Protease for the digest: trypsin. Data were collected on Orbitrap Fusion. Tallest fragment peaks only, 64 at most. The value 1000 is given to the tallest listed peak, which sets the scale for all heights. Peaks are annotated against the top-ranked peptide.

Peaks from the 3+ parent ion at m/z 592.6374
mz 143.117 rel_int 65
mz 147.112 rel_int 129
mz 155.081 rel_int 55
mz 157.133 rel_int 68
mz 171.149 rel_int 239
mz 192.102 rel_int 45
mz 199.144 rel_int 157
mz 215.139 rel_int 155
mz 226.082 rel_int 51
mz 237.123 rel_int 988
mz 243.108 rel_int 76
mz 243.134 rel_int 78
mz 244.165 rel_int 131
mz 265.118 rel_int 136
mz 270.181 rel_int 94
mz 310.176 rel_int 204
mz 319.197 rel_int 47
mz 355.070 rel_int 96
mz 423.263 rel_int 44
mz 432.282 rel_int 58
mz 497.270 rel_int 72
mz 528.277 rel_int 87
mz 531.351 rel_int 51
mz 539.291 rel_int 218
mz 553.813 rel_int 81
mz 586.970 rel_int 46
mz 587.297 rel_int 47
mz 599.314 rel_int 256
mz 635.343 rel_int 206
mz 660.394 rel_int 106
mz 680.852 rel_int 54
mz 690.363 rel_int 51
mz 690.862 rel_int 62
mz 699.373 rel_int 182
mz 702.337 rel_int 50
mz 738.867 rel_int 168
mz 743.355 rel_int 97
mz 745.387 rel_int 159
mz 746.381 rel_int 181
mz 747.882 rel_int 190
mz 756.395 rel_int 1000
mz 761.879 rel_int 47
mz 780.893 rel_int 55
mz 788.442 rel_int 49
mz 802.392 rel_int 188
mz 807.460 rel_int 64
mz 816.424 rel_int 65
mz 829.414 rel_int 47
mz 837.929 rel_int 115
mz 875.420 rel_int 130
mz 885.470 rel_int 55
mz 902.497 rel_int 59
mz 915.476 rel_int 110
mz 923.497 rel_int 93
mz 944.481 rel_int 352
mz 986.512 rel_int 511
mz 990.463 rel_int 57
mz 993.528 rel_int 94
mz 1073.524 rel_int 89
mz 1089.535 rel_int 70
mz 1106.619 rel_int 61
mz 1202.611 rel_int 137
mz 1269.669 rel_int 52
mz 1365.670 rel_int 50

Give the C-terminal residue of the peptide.
The residue is lysine (K).

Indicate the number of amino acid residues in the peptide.
The peptide has 14 residues.

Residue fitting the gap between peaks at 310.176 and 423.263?
The interval measures 113.087 and matches leucine or isoleucine (L/I), residue mass 113.084.

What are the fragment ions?
756.395 [y12++], 237.123 [a2], 635.343 [y10++], 310.176 [y2], 747.882 [y12-NH3++], 699.373 [y11++], 265.118 [b2], 147.112 [y1], 837.929 [y13++], 993.528 [y8], 553.813 [y9++], 243.108 [NQ internal], 497.270 [y8++], 690.862 [y11-NH3++], 1106.619 [y9], 690.363 [y11-H2O++], 829.414 [y13-NH3++], 423.263 [y3]

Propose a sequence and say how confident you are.
TYNQYLADREVIYK
Confidence: 99%

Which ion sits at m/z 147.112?
At m/z 147.112: y1, corresponding to the last residue (K), charge 1+.

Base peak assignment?
What appears at m/z 756.395 is y12++, namely the last 12 residues (NQYLADREVIYK), charge 2+.